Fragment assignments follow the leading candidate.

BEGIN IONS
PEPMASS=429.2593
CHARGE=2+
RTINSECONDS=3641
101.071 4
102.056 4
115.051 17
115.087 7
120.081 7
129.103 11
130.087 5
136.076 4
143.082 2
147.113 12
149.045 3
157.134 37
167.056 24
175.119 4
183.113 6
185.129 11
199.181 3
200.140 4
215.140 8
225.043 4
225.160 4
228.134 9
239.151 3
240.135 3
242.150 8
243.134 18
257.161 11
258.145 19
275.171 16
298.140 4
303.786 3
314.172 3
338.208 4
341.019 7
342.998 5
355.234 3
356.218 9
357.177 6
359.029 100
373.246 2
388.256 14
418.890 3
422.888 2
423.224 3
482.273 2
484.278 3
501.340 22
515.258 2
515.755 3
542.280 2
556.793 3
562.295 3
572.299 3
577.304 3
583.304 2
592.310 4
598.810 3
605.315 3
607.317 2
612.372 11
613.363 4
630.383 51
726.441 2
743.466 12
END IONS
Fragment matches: {"y1 +K": 147.11, "y2 +Q": 275.17, "y3 +L": 388.26, "y4 +L": 501.34, "y5 +E": 630.38, "y6 +I": 743.47, "b1 +(carb)-A": 115.05, "b2 +I": 228.13, "b3 +E": 357.18, "y1-H2O": 129.10, "y1-NH3": 130.09, "y2-H2O": 257.16, "y2-NH3": 258.15, "y5-H2O": 612.37, "y6-NH3": 726.44, "a2": 200.14, "internal-IEL-H2O": 338.21, "internal-LLQ": 355.23, "internal-IEL": 356.22, "internal-ELLQ": 484.28, "Imm-Q": 101.07, "Imm-E": 102.06}
Possible peptides:
1) (carb)-AIELLQK (prob. 0.90)
Mods: carbamylation on the N-terminus
Molecular formula: C38H68N10O12
Precursor error: +2.6 ppm
Bond coverage: 6 of 6
Precursor neutral mass: 856.504 Da
Residues whose order the peaks leave open: none

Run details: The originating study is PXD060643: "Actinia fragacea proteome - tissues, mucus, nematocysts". Organism(s): Actinia fragacea. Protein cleavage by trypsin. Precursors were fragmented using HCD; instrument: Q Exactive HF.